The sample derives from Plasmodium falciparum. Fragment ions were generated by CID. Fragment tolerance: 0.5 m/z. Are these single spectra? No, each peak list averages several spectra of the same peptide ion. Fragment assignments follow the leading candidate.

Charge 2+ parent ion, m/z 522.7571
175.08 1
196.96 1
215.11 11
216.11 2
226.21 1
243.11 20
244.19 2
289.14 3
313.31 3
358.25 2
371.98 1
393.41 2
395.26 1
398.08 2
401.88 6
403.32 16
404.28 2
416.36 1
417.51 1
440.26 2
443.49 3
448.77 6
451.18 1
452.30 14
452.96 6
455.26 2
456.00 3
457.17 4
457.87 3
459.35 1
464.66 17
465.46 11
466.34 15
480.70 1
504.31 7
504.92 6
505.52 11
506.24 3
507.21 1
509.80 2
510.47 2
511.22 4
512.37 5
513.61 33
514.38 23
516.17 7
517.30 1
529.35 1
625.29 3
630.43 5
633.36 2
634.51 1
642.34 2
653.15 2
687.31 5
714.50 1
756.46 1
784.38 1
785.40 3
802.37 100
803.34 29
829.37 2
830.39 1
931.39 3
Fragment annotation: 289.14 is y2 +NR, 403.32 is y3 +N, 516.17 is y4 +L, 630.43 is y5 +N, 687.31 is y6 +G, 802.37 is y7 +D, 401.88 is y7++, 931.39 is y8 +E, 466.34 is y8++, 243.11 is b2 +IE, 785.40 is y7-NH3, 511.22 is b5-H2O, 625.29 is b6-NH3, 215.11 is a2, 513.61 is parent-H2O++, 404.28 is y3 iso1, 517.30 is y4 iso1, 803.34 is y7 iso1
Best hit: IEDGNLNNR 99%
Chemical formula: C41H69N15O17; Monoisotopic mass: 1043.4996 Da; Cleavages seen: 7 of 8